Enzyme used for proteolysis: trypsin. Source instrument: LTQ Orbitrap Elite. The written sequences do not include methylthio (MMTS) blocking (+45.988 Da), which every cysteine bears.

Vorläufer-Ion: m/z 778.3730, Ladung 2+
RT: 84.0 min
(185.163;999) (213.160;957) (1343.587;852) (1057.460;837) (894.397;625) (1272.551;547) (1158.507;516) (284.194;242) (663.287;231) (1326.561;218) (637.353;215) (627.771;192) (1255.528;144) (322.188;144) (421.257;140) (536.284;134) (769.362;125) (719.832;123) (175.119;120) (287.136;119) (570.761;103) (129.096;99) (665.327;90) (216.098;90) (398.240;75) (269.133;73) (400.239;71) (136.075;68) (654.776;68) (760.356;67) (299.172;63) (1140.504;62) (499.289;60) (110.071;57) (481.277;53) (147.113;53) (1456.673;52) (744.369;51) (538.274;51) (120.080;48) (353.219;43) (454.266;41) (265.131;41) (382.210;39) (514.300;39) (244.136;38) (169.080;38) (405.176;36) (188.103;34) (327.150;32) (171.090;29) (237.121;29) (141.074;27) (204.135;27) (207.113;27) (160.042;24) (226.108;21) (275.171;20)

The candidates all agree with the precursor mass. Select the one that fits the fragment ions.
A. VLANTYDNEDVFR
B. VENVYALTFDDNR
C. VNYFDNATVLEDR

Answer: A
Looking at matched b and y ions, we get 15 for A, 2 for B and 2 for C.

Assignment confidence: 99%
Annotation: 175.119 y1 +R, 322.188 y2 +F, 421.257 y3 +V, 536.284 y4 +D, 665.327 y5 +E, 894.397 y7 +DN, 1057.460 y8 +Y, 1158.507 y9 +T, 1272.551 y10 +N, 1343.587 y11 +A, 1456.673 y12 +L, 213.160 b2 +VL, 284.194 b3 +A, 398.240 b4 +N, 499.289 b5 +T, 1140.504 y9-H2O, 1255.528 y10-NH3, 627.771 y10-H2O++, 1326.561 y11-NH3, 663.287 y11-H2O++, 719.832 y12-H2O++, 481.277 b5-H2O, 760.356 b7-NH3, 185.163 a2, 769.362 prec-H2O++, 188.103 int(NT-CO), 216.098 int(NT), 287.136 int(ANT), 299.172 int(LAN), 120.080 imm. F, 136.075 imm. Y